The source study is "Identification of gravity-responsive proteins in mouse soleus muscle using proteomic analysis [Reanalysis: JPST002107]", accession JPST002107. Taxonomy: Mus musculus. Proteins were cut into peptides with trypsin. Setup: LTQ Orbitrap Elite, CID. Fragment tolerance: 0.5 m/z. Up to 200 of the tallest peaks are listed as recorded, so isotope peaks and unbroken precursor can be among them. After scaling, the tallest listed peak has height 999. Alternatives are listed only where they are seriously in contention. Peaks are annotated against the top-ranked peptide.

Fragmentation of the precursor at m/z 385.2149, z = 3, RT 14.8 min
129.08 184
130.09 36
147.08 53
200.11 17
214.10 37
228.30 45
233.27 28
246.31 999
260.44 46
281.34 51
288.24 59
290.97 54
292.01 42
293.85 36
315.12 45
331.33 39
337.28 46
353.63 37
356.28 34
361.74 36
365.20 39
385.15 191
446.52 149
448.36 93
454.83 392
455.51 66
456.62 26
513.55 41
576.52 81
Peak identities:
mz,ion
200.11,b2
228.30,y2-H2O
233.27,b4^2+
246.31,y2
337.28,b3
448.36,y4
454.83,b8^2+
513.55,y9^2+
576.52,y5
Candidates:
1. KAHQLQSDVK [99%]
Modified residues: none
Theoretical neutral mass: 1152.6251 Da
Explained intensity: 58%
Cleavages seen: 7 of 9
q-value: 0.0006
Source protein: Nebulin-related-anchoring protein (Nrap, Q80XB4)
Position in protein: 1642-1651
Order not fixed by the main ion series: S7-D8, V9-K10